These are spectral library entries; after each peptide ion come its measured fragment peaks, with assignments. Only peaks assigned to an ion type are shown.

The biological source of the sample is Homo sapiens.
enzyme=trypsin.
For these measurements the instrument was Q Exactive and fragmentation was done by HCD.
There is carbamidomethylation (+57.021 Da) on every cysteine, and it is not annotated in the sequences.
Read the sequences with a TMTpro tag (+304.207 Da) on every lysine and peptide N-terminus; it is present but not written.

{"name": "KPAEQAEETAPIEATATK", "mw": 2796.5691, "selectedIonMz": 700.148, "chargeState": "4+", "mz": [101.071, 102.055, 145.097, 155.081, 169.097, 173.092, 183.076, 183.149, 201.087, 211.144, 305.214, 340.187, 369.262, 411.223, 451.320, 453.306, 517.828, 552.367, 581.857, 605.395, 617.376, 623.405, 681.897, 706.440, 724.452, 737.516, 746.418, 777.481, 787.937, 795.490, 796.942, 823.456, 832.461, 924.531], "relInt": [6.1, 20.0, 12.3, 11.6, 6.5, 16.6, 12.8, 74.0, 12.9, 41.9, 16.9, 36.7, 30.4, 10.2, 63.0, 21.0, 41.0, 100.0, 75.1, 9.4, 71.2, 41.3, 72.4, 7.0, 25.6, 26.8, 71.1, 8.5, 65.1, 11.2, 55.3, 40.9, 37.5, 6.8], "annotation": ["Q immonium", "E immonium", "internal TA-CO", "internal TA-H2O", "internal PA", "internal TA", "internal AE-H2O", "internal PI-CO", "internal AE", "internal PI", "intact tag", "internal PIE", "b1^2", "internal APIE", "y1", "b3^2", "b4^2", "y2", "b5^2", "y3-H2O", "b6^2", "y3", "b7^2", "y4-H2O", "y4", "b1", "b8^2", "y5-H2O", "b9-H2O^2", "y5", "b9^2", "b10-H2O^2", "b10^2", "y6"]}
ID confidence: almost certain

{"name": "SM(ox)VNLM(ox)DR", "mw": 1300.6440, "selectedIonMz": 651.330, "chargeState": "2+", "mz": [112.087, 158.092, 175.119, 273.119, 290.146, 305.214, 364.251, 392.246, 475.284, 539.282, 574.354, 600.309, 619.329, 638.353, 688.395, 699.379, 752.393, 801.478, 1012.518], "relInt": [13.2, 13.3, 100.0, 8.0, 14.9, 8.9, 21.5, 15.8, 11.6, 10.9, 9.9, 5.7, 57.7, 5.8, 26.6, 7.9, 12.9, 11.0, 34.9], "annotation": ["R-NH3 immonium", "y1-NH3", "y1", "y2-NH3", "y2", "intact tag", "a1", "b1", "b2-CH4SO", "b2", "b3-CH4SO", "y5-CH4SO", "parent-CH4SO^2", "b3", "b4-CH4SO", "y6-CH4SO", "b4", "b5-CH4SO", "b6"]}
ID confidence: almost certain

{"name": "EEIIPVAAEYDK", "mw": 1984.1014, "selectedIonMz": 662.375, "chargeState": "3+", "mz": [102.055, 115.087, 136.076, 143.082, 169.134, 171.113, 173.092, 183.149, 197.129, 201.087, 211.144, 251.103, 268.166, 272.124, 279.098, 305.214, 339.203, 406.262, 434.258, 451.320, 468.246, 535.305, 548.337, 563.300, 566.347, 648.389, 658.373, 676.384, 729.411, 761.473, 771.457, 789.468, 840.443, 858.453, 886.522, 929.490, 985.590, 1000.528, 1056.630], "relInt": [6.3, 4.9, 20.2, 9.0, 42.6, 1.6, 3.7, 2.3, 37.0, 5.7, 2.3, 1.4, 38.7, 4.0, 1.3, 10.6, 8.8, 1.9, 12.0, 43.4, 3.4, 6.2, 1.4, 59.5, 37.9, 16.1, 3.2, 100.0, 25.2, 7.4, 4.1, 97.2, 3.3, 8.7, 1.9, 5.6, 3.2, 5.5, 1.3], "annotation": ["E immonium", "internal AA-CO", "Y immonium", "internal AA", "internal PV-CO", "internal VA", "internal AE-CO", "internal IP-CO", "internal PV", "internal AE", "internal IP", "internal YD-CO", "internal PVA", "internal AAE", "internal YD", "intact tag", "internal PVAA", "a1", "b1", "y1", "internal PVAAE", "a2", "y2-H2O", "b2", "y2", "a3", "b3-H2O", "b3", "y3", "a4", "b4-H2O", "b4", "y4-H2O", "y4", "b5", "y5", "b6", "y6", "b7"]}
ID confidence: almost certain